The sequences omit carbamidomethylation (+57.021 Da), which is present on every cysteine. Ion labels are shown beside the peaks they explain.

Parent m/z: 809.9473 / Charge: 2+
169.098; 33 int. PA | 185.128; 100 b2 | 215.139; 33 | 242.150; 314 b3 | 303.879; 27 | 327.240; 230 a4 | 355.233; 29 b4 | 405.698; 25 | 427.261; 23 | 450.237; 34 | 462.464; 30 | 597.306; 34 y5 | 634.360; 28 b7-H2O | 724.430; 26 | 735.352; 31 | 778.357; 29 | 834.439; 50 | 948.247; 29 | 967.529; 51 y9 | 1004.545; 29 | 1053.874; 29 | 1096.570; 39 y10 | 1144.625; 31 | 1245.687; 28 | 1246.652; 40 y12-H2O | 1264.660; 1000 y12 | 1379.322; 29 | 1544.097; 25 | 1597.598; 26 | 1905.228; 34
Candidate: ALGIPAETGVLATMFK
P(correct): 90%
Modifications: none; Bonds covered: 6 of 15; Protein: A-type ATP synthase subunit I (atpI, A0A060HN12); Protein positions: 72-87; Protein's organism: Nitrososphaera viennensis; Measured neutral mass: 1617.880 Da

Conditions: Species: Nitrososphaera viennensis EN76. The study characterises the membrane protein complexes of the ammonia-oxidizing archaeon Nitrososphaera viennensis to determine the subunit composition of the ammonia monooxygenase (AMO) complex. Membrane proteins from bioreactor-grown cells were separated by blue native PAGE, and gel bands were analysed by proteomics. The main AMO band was further resolved by SDS-Tricine-PAGE, and an AmoC band was digested with trypsin, chymotrypsin or GluC to distinguish AmoC homologs. Recorded for this sample: strain: EN76; material: membrane fraction; medium: freshwater medium with ammonium chloride and pyruvate; setting: continuous bioreactor culture; extract: n-dodecyl-beta-D-maltoside solubilised membrane proteins, gel bands. Proteolysis: trypsin. Instrument used: Q Exactive HF. The software merged each recognised isotope cluster into one peak at charge 1.